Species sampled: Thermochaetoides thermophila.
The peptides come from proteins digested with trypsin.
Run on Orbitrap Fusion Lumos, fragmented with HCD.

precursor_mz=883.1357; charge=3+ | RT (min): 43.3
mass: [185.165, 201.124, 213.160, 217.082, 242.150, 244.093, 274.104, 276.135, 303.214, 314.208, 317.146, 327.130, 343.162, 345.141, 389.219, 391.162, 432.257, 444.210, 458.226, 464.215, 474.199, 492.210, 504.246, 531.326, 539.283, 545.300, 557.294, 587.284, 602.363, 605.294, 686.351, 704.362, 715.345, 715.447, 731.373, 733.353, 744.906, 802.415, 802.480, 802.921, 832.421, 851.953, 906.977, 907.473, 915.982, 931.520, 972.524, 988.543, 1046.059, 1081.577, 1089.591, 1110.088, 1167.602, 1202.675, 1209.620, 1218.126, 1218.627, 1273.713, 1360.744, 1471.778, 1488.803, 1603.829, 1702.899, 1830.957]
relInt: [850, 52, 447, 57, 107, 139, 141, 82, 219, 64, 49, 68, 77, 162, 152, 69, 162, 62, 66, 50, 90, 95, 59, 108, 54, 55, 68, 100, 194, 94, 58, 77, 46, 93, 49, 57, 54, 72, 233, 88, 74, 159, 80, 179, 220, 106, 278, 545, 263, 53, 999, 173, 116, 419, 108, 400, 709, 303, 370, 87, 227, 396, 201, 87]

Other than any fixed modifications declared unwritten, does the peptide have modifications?
Modifications to report: none.

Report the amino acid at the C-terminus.
It is arginine (R).

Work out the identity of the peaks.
[(303.214, "y2"), (432.257, "y3"), (531.326, "y4"), (602.363, "y5"), (715.447, "y6"), (802.480, "y7"), (931.520, "y8"), (988.543, "y9"), (1089.591, "y10"), (545.300, "y10 2+"), (1202.675, "y11"), (1273.713, "y12"), (1360.744, "y13"), (1488.803, "y14"), (744.906, "y14 2+"), (1603.829, "y15"), (802.415, "y15 2+"), (1702.899, "y16"), (851.953, "y16 2+"), (1830.957, "y17"), (915.982, "y17 2+"), (972.524, "y18 2+"), (1046.059, "y19 2+"), (1081.577, "y20 2+"), (1110.088, "y21 2+"), (1167.602, "y22 2+"), (1218.126, "y23 2+"), (213.160, "b2"), (314.208, "b3"), (557.294, "b6"), (704.362, "b7"), (1471.778, "y14-NH3"), (906.977, "y17-H2O 2+"), (907.473, "y17-NH3 2+"), (1209.620, "y23-NH3 2+"), (539.283, "b6-H2O"), (686.351, "b7-H2O"), (185.165, "a2"), (201.124, "int(VT)"), (217.082, "int(TD)"), (242.150, "int(LQ)"), (244.093, "int(DQ)"), (274.104, "int(TDG)"), (276.135, "int(GAF)"), (343.162, "int(QVD)"), (345.141, "int(TDGA)"), (389.219, "int(FLQ)"), (391.162, "int(DGAF)"), (802.921, "y15 2+ isotope"), (1218.627, "y23 2+ isotope")]

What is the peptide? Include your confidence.
IVTDGAFLQVDQSAITGESLAVEKR
Certainty: 99%
Competing matches: nothing close

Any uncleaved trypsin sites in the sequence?
1 (after K24).

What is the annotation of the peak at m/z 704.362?
The signal at m/z 704.362 is annotated b7: the first 7 residues (IVTDGAF), charge 1+.

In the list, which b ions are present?
b2, b3, b6 and b7.